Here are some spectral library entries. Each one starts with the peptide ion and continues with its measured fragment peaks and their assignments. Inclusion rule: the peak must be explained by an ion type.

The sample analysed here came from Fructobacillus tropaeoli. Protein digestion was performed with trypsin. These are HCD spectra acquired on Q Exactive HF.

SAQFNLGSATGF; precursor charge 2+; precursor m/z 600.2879
60.0452	7	a1
74.0606	22	T immonium
84.0449	19	Q-NH3 immonium
86.0969	77	L/I immonium
87.0558	10	N immonium
101.0712	55	Q immonium
120.0809	100	F immonium
131.0815	24	a2
145.0977	5	AT-CO internal
159.0762	38	b2
166.0860	84	y1
173.0921	7	AT internal
200.1029	9	AQ internal
223.1070	54	y2
228.1338	6	NL internal
262.1173	7	FN internal
287.1352	14	b3
317.1461	10	GSAT internal
324.1556	19	y3
434.2028	4	b4
Reliability: almost certain